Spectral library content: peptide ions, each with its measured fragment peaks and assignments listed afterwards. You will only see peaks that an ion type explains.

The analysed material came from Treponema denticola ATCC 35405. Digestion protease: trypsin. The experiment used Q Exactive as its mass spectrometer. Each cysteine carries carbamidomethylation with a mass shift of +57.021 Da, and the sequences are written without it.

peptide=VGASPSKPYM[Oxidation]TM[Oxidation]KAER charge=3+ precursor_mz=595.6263
mz: 129.102; I: 1.000; id: a2 | mz: 136.076; I: 0.038; id: Y immonium | mz: 157.097; I: 0.834; id: b2 | mz: 158.103; I: 0.043; id: b2 isotope | mz: 175.119; I: 0.235; id: y1 | mz: 198.088; I: 0.040; id: internal GAS-H2O | mz: 216.099; I: 0.132; id: internal GAS | mz: 228.134; I: 0.177; id: b3
mz: 254.114; I: 0.040; id: internal SPS-H2O | mz: 272.124; I: 0.053; id: internal SPS | mz: 295.178; I: 0.052; id: internal PSK-H2O | mz: 297.156; I: 0.065; id: b4-H2O | mz: 304.162; I: 0.039; id: y2 | mz: 313.187; I: 0.389; id: internal PSK | mz: 375.199; I: 0.092; id: y3 | mz: 376.196; I: 0.037; id: y6^2+
mz: 503.293; I: 0.095; id: y4 | mz: 586.332; I: 0.060; id: y5-CH4SO | mz: 611.815; I: 0.112; id: y10-CH4SO^2+ | mz: 643.817; I: 0.039; id: y10^2+ | mz: 687.382; I: 0.103; id: y6-CH4SO | mz: 703.858; I: 0.128; id: y12-CH4SO^2+ | mz: 735.856; I: 0.055; id: y12^2+ | mz: 751.377; I: 0.045; id: y6
mz: 834.417; I: 0.053; id: y7-CH4SO | mz: 997.475; I: 0.057; id: y8-CH4SO | mz: 1094.530; I: 0.469; id: y9-CH4SO | mz: 1158.522; I: 0.111; id: y9
Assignment confidence: secure, 99%

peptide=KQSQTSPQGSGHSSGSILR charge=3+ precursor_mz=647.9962
mz: 158.093; I: 0.084; id: y1-NH3 | mz: 167.093; I: 0.119; id: internal GH-CO | mz: 175.119; I: 0.618; id: y1 | mz: 195.088; I: 0.086; id: internal GH | mz: 198.124; I: 0.091; id: internal PQ-CO | mz: 216.098; I: 0.318; id: internal QS | mz: 225.098; I: 0.133; id: internal HS | mz: 226.118; I: 0.324; id: internal PQ
mz: 239.150; I: 0.291; id: b2-H2O | mz: 240.134; I: 0.325; id: b2-NH3 | mz: 257.161; I: 0.184; id: b2 | mz: 271.177; I: 0.144; id: y2-NH3 | mz: 283.140; I: 0.082; id: internal PQG | mz: 288.203; I: 0.182; id: y2 | mz: 299.135; I: 0.134; id: internal SQT-H2O | mz: 317.145; I: 0.108; id: internal SQT
mz: 327.167; I: 0.078; id: b3-NH3 | mz: 344.195; I: 0.057; id: b3 | mz: 419.729; I: 0.094; id: y8-H2O^2+ | mz: 428.734; I: 0.183; id: y8^2+ | mz: 529.273; I: 0.178; id: y11^2+ | mz: 545.341; I: 0.205; id: y5 | mz: 584.297; I: 0.091; id: y12-H2O^2+ | mz: 584.794; I: 0.166; id: y12-NH3^2+
mz: 632.372; I: 0.547; id: y6 | mz: 632.818; I: 0.117; id: y13-H2O^2+ | mz: 641.829; I: 0.608; id: y13^2+ | mz: 685.347; I: 0.142; id: y14^2+ | mz: 719.404; I: 1.000; id: y7 | mz: 856.458; I: 0.251; id: y8 | mz: 913.482; I: 0.300; id: y9 | mz: 1000.515; I: 0.208; id: y10
mz: 1040.518; I: 0.083; id: y11-NH3 | mz: 1057.535; I: 0.579; id: y11 | mz: 1168.574; I: 0.092; id: y12-NH3 | mz: 1185.597; I: 0.127; id: y12 | mz: 1265.628; I: 0.098; id: y13-NH3 | mz: 1282.647; I: 0.560; id: y13 | mz: 1369.680; I: 0.119; id: y14 | mz: 1470.727; I: 0.096; id: y15
Assignment confidence: secure, 99%

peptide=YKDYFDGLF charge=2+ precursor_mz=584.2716
mz: 120.081; I: 1.000; id: F immonium | mz: 136.076; I: 0.207; id: Y immonium | mz: 143.118; I: 0.058; id: internal GL-CO | mz: 166.086; I: 0.398; id: y1 | mz: 171.113; I: 0.031; id: internal GL | mz: 244.131; I: 0.028; id: internal KD | mz: 251.103; I: 0.061; id: internal DY-CO | mz: 263.102; I: 0.034; id: internal FD
mz: 279.097; I: 0.050; id: internal DY | mz: 279.171; I: 0.020; id: y2 | mz: 283.145; I: 0.027; id: internal YF-CO | mz: 286.141; I: 0.026; id: internal DGL | mz: 292.166; I: 0.045; id: b2 | mz: 311.140; I: 0.022; id: internal YF | mz: 320.123; I: 0.045; id: internal FDG | mz: 379.201; I: 0.020; id: a3
mz: 389.184; I: 0.027; id: b3-H2O | mz: 407.193; I: 0.072; id: b3 | mz: 426.167; I: 0.028; id: internal DYF | mz: 554.266; I: 0.021; id: internal KDYF | mz: 717.329; I: 0.020; id: b5
Assignment confidence: probable, 95%

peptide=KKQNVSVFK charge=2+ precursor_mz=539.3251
mz: 120.081; I: 0.456; id: F immonium | mz: 129.102; I: 1.000; id: y1-H2O | mz: 130.086; I: 0.419; id: y1-NH3 | mz: 147.113; I: 0.534; id: y1 | mz: 159.113; I: 0.048; id: internal VS-CO | mz: 186.124; I: 0.063; id: internal NV-CO | mz: 187.107; I: 0.055; id: internal VS | mz: 214.118; I: 0.088; id: internal NV
mz: 240.171; I: 0.047; id: b2-NH3 | mz: 243.108; I: 0.078; id: internal QN | mz: 257.197; I: 0.076; id: b2 | mz: 276.171; I: 0.090; id: y2-H2O | mz: 294.181; I: 0.441; id: y2 | mz: 342.177; I: 0.089; id: internal QNV | mz: 367.244; I: 0.035; id: b3-H2O | mz: 393.249; I: 0.050; id: y3
mz: 470.273; I: 0.047; id: internal KQNV | mz: 480.283; I: 0.148; id: y4 | mz: 482.270; I: 0.041; id: b4-NH3 | mz: 530.812; I: 0.039; id: precursor-NH3^2+ | mz: 579.350; I: 0.048; id: y5 | mz: 581.340; I: 0.048; id: b5-NH3 | mz: 598.369; I: 0.047; id: b5 | mz: 668.374; I: 0.038; id: b6-NH3
mz: 685.399; I: 0.063; id: b6 | mz: 693.396; I: 0.092; id: y6 | mz: 756.472; I: 0.036; id: a7 | mz: 767.442; I: 0.040; id: b7-NH3 | mz: 784.468; I: 0.087; id: b7 | mz: 803.441; I: 0.071; id: y7-H2O | mz: 804.427; I: 0.122; id: y7-NH3 | mz: 821.455; I: 0.156; id: y7
mz: 931.537; I: 0.038; id: b8 | mz: 949.545; I: 0.104; id: y8
Assignment confidence: secure, 99%